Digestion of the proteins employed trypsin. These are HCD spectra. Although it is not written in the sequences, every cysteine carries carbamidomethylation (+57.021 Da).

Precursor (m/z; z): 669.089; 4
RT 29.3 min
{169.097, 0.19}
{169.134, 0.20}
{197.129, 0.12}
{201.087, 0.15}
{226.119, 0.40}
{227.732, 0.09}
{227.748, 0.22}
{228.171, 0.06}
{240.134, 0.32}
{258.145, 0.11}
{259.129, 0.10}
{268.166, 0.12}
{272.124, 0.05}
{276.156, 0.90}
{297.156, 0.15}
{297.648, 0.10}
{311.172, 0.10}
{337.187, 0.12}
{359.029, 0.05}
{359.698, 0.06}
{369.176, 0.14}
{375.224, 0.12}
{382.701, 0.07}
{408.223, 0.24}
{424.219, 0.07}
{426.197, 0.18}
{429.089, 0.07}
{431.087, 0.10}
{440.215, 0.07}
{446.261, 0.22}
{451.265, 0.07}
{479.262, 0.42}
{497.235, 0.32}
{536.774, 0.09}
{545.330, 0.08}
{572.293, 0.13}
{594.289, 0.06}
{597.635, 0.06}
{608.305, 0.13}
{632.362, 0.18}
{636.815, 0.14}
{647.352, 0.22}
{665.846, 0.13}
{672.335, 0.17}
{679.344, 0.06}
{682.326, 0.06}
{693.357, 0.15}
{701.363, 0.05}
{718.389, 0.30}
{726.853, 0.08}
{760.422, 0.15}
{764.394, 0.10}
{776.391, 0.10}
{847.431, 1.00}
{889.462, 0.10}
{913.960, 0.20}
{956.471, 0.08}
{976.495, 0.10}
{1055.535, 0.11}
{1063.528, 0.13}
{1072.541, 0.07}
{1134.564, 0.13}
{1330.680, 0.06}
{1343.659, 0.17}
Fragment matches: 276.156 -> y(2), 375.224 -> y(3), 446.261 -> y(4), 545.330 -> y(5), 632.362 -> y(6), 760.422 -> y(7), 889.462 -> y(8), 976.495 -> y(9), 1063.528 -> y(10), 1134.564 -> y(11), 1330.680 -> y(13), 665.846 -> y(13)^2+, 701.363 -> y(14)^2+, 913.960 -> y(18)^2+, 169.097 -> b(2), 240.134 -> b(3), 337.187 -> b(4), 408.223 -> b(5), 479.262 -> b(6), 647.352 -> b(8), 718.389 -> b(9), 847.431 -> b(10), 1072.541 -> b(12), 1343.659 -> b(15), 258.145 -> y(2)-H2O, 259.129 -> y(2)-NH3, 451.265 -> a(6), 169.134 -> int. PV-CO, 197.129 -> int. PV, 201.087 -> int. AE, 226.119 -> int. PQ, 228.171 -> int. VK, 268.166 -> int. APV, 272.124 -> int. AAE, 297.156 -> int. PQA, 311.172 -> int. APAA, 369.176 -> int. PAAE, 426.197 -> int. AEPQ, 497.235 -> int. PQAEA, 594.289 -> int. PAAEPQ
First choice: APAPAAPAAEPQAEAPVASSEQSVAVKE (confidence 90%); or PAAPAAPAAEPQAEAPVASSEQSVAVKE (confidence 10%)
Modifications: none | Calculated mass: 2672.3293 Da | Matched intensity: 77% | Cleavages seen: 21 of 27 | Observed mass: 2672.327 Da | Stretches of unproven order: A1-P2, P7-A8, P11-Q12, A13-E14, P16-V17, K27-E28